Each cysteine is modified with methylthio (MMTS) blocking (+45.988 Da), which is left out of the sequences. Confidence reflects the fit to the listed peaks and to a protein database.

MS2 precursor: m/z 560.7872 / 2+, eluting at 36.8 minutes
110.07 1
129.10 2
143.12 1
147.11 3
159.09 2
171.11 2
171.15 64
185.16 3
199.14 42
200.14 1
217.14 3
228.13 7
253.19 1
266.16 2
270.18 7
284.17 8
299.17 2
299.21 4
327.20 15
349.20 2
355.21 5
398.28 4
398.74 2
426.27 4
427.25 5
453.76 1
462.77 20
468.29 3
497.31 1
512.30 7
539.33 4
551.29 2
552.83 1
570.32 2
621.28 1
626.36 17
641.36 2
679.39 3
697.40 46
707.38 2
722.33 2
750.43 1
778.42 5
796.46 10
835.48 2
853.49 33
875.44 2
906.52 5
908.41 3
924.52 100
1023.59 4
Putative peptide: VIWTGSDSQK [0.90]
PTMs: none | Chemical formula: C49H77N13O17 | Error: +3.4 ppm | Explained intensity: 3% | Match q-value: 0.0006 | Species: Rattus norvegicus
Labelled peaks: 908.41 [y8]; 185.16 [a2]; 147.11 [y1]; 129.10 [y1-H2O]; 722.33 [y7]; 159.09 [imm W]; 621.28 [y6]

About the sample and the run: The material is from Rattus norvegicus. Recorded for this sample: strain: BXH6 recombinant inbred; material: liver; genotype: wild type. Peptides were produced with trypsin as the protease. The fragmentation method was HCD, and the measurements were made on Orbitrap Exploris 480.